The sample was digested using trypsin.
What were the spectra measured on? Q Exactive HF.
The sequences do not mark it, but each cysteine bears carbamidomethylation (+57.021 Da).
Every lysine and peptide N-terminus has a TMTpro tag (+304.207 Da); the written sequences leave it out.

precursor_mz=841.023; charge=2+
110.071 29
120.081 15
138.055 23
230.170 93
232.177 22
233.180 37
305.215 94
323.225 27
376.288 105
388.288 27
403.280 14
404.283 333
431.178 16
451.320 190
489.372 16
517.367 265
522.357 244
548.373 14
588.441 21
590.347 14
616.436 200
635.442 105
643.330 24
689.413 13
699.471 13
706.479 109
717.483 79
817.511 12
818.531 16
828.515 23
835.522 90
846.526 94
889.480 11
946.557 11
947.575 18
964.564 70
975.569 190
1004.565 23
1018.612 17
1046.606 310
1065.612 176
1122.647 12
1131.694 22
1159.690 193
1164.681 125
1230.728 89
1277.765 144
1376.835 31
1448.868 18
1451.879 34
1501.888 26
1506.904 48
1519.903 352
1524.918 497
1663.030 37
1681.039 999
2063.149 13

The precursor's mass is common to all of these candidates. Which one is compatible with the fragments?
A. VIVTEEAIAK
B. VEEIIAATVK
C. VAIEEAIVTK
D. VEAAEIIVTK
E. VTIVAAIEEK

A. b and y ion matches: 18 for A, 4 for B, 4 for C, 4 for D and 6 for E.

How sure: almost certain
Peak identities:
  451.320 y1
  522.357 y2
  635.442 y3
  706.479 y4
  835.522 y5
  964.564 y6
  1065.612 y7
  1164.681 y8
  1277.765 y9
  404.283 b1
  517.367 b2
  616.436 b3
  717.483 b4
  846.526 b5
  975.569 b6
  1046.606 b7
  1159.690 b8
  1230.728 b9
  817.511 y5-H2O
  946.557 y6-H2O
  699.471 b4-H2O
  828.515 b5-H2O
  376.288 a1
  489.372 a2
  588.441 a3
  818.531 a5
  947.575 a6
  1018.612 a7
  1131.694 a8
  1681.039 prec
  431.178 internal-TEEA
  305.215 tag ion